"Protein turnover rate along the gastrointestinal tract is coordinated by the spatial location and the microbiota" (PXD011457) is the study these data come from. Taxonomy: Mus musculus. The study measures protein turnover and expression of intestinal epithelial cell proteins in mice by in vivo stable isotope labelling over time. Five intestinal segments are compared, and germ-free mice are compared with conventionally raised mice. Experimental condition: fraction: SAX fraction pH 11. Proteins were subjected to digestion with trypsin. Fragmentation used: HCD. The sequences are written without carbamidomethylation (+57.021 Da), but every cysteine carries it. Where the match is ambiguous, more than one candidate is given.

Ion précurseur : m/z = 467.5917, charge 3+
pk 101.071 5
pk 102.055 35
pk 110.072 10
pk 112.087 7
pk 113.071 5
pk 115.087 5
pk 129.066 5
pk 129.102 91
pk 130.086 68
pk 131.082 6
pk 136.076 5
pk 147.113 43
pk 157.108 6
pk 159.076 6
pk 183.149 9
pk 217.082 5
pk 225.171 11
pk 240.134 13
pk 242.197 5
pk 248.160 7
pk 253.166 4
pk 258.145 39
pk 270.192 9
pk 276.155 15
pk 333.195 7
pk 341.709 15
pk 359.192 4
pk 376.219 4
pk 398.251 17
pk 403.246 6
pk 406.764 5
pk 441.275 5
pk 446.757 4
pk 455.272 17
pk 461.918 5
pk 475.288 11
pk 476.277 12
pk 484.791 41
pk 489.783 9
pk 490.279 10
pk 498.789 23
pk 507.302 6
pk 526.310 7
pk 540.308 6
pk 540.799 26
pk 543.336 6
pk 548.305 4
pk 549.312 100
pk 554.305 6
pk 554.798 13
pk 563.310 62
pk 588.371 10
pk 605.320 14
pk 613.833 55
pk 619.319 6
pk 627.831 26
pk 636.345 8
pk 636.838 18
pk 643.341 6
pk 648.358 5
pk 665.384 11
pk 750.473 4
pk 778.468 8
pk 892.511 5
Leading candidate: RIQQRLNSEEK
Est. probability: 99%
Not ruled out: none close
PTMs: none; Precursor error: +0.1 ppm; Organism: Mus musculus; Precursor neutral mass: 1399.753 Da; Order not fixed by the main ion series: R1-I2, L6-N7
Ion assignments: immonium Q at 101.071, immonium E at 102.055, immonium R-NH3 at 112.087, y1-H2O at 129.102, y1-NH3 at 130.086, y1 at 147.113, int(SE) at 217.082, a2 at 242.197, b2-NH3 at 253.166, y2-H2O at 258.145, b2 at 270.192, y2 at 276.155, b5-NH3^2+ at 333.195, b5^2+ at 341.709, b3 at 398.251, b7-NH3^2+ at 446.757, b7^2+ at 455.272, prec-NH3^3+ at 461.918, b8-H2O^2+ at 489.783, b8-NH3^2+ at 490.279, b8^2+ at 498.789, b4 at 526.310, b9-H2O^2+ at 554.305, b9-NH3^2+ at 554.798, b9^2+ at 563.310, y10-H2O^2+ at 613.833, b10-NH3^2+ at 619.319, b10^2+ at 627.831, b5-NH3 at 665.384, b6-NH3 at 778.468, b7-NH3 at 892.511